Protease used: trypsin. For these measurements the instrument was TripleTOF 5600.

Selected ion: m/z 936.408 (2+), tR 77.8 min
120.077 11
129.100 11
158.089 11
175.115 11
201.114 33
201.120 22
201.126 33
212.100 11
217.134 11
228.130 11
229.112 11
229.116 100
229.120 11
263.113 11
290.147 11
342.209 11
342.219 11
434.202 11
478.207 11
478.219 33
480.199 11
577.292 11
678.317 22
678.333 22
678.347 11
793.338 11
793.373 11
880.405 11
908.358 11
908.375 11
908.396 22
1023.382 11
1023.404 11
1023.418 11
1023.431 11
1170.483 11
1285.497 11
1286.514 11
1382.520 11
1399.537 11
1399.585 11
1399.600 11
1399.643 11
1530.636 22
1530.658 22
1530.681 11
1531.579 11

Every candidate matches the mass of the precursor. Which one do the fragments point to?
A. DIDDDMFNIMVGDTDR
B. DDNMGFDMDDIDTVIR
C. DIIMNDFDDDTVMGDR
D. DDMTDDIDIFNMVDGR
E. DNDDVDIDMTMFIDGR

The peptide is DIIMNDFDDDTVMGDR (C). Ion types: b and y; matched: 3 for A, 0 for B, 11 for C, 0 for D and 0 for E.

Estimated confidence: confident
Assignments: {"y2+ +DR": 290.147, "y4+ +MG": 478.207, "y6+ +TV": 678.317, "y7+ +D": 793.338, "y8+ +D": 908.375, "y9+ +D": 1023.404, "y10+ +F": 1170.483, "y11+ +D": 1285.497, "y12+ +N": 1399.537, "b2+ +DI": 229.120, "b3+ +I": 342.209, "y12-NH3+": 1382.520, "a2+": 201.126}